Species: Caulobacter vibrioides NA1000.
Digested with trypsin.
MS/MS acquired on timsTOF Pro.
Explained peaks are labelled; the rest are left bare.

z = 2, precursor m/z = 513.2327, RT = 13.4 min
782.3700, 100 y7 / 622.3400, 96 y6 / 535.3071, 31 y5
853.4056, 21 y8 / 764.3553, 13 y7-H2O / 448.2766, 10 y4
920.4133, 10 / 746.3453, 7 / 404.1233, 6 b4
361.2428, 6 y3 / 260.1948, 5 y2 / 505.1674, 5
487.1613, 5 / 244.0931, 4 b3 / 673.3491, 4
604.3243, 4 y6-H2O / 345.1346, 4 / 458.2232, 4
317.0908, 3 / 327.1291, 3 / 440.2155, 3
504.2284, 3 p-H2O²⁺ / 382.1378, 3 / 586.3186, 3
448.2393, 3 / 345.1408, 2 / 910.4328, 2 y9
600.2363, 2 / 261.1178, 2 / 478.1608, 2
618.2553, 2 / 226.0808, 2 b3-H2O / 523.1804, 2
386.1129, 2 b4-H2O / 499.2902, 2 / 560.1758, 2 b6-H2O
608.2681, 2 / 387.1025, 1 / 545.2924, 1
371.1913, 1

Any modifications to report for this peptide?
Yes, it bears carbamidomethylation on C4.

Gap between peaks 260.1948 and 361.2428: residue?
A residue mass of 101.0477, that of threonine (T), matches the observed gap of 101.0480.

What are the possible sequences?
1. DGAC(+57.02)SSSTLK	very high

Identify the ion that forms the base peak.
m/z 782.3700 is identified as y7, representing the last 7 residues (CSSSTLK), charge 1+.

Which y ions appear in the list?
y2, y3, y4, y5, y6, y7, y8 and y9.

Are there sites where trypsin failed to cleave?
None present.